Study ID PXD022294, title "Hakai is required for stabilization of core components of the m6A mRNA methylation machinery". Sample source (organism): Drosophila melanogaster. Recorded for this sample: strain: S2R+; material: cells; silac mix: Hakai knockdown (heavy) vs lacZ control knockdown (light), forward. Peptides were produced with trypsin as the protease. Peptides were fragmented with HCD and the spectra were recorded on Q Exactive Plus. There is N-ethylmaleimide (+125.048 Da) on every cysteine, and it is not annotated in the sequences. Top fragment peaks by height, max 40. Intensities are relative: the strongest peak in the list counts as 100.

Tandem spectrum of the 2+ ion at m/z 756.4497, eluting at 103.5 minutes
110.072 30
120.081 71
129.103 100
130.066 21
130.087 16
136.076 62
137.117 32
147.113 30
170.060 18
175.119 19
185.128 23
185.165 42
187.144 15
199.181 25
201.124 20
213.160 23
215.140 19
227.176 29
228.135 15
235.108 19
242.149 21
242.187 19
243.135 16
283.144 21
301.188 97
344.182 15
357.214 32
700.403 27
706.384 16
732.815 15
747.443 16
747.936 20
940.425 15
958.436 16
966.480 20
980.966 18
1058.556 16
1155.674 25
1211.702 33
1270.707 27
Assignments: 147.113 (y1+) | 301.188 (y3+) | 1155.674 (y12+) | 1270.707 (y13+) | 242.187 (b2+) | 357.214 (b3+) | 1211.702 (b12+) | 129.103 (y1-H2O+) | 130.087 (y1-NH3+) | 747.443 (precursor-H2O++) | 747.936 (precursor-NH3++)
Peptide candidates:
1) KLN[Deamidated]GLSLSIGNLPGK (0.40)
Observed mass: 1510.885 Da